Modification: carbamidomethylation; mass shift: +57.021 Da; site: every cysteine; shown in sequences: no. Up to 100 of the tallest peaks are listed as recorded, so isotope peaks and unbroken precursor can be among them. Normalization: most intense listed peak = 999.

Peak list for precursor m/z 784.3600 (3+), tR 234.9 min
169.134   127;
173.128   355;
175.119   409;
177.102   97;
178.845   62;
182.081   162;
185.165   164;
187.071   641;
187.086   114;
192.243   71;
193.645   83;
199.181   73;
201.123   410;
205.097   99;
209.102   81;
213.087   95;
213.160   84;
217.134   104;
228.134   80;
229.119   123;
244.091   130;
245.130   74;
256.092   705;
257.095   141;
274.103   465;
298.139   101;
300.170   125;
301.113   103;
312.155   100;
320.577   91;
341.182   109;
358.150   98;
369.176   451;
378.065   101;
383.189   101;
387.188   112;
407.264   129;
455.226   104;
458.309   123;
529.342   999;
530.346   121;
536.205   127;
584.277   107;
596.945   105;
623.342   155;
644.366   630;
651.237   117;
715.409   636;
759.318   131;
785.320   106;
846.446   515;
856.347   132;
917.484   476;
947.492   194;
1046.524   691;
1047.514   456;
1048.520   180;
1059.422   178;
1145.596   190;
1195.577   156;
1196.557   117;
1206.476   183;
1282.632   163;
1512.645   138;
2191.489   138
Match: ADAGDTVEDANFVEAMADAGILR (confidence 90%)
PTMs: none
Chemical formula: C98H155N27O38S
Share of listed intensity explained: 60%
Bond coverage: 12 of 22
From protein: Leucine--tRNA ligase, cytoplasmic (LARS1, Q9P2J5)
Taxon: Homo sapiens
Residues whose order the peaks leave open: A1-D2, A3-E8, D9-N11, G20-L22
Fragment annotation: int. TV-CO 173.128, y1 175.119, b2 187.071, int. TV 201.123, int. VE 229.119, int. DAG 244.091, int. GDT-H2O 256.092, int. GDT-H2O 13C 257.095, int. GDT 274.103, int. DAN 301.113, y4 458.309, y5 529.342, y5 13C 530.346, y6 644.366, y7 715.409, b8 759.318, y8 846.446, y9 917.484, y10 1046.524, b11 1059.422, y11 1145.596, b12 1206.476

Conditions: The specimen is from Homo sapiens. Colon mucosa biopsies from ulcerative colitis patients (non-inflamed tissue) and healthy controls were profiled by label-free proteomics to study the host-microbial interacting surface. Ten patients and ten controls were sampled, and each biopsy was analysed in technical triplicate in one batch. Conditions of this sample: material: colon mucosa biopsy (sigmoid); clinical group: ulcerative colitis (non-inflamed tissue); method: nanoLC C18, Q Exactive Plus, positive DDA, label-free. The fragmentation method was HCD.